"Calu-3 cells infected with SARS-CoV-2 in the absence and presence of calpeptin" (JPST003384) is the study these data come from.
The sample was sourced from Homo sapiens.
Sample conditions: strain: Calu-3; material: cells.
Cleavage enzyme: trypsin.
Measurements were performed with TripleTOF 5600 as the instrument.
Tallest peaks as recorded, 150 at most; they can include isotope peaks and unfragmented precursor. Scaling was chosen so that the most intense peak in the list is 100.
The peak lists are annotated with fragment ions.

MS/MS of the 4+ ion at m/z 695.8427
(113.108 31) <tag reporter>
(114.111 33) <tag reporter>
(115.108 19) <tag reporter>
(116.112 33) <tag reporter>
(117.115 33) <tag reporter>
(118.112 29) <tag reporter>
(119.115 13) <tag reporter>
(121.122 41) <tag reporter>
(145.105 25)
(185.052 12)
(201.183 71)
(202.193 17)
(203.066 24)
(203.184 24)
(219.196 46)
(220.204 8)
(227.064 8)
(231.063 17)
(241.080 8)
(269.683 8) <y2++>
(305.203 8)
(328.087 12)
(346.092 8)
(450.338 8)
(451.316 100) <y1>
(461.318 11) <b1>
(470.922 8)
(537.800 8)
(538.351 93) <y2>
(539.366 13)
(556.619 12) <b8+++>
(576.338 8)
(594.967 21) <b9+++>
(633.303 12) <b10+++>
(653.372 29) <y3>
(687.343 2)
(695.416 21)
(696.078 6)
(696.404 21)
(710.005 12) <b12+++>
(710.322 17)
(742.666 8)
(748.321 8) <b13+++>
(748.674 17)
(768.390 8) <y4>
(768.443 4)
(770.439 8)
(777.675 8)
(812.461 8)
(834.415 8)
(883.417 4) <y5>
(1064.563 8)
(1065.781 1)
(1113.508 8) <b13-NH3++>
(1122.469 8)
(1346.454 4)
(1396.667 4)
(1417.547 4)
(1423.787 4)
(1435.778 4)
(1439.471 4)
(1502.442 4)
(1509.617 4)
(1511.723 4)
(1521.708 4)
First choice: [iTRAQ8plex]-RK[iTRAQ8plex]EEEEEEDDDDDSK[iTRAQ8plex]
Match confidence: 0.99
Molecular formula: C92[13C]21H182N29[15N]3O48
Precursor error: +0.6 ppm
Share of listed intensity explained: 52%
Backbone bonds with an ion: 8 of 14
Residues whose order the peaks leave open: K2-E8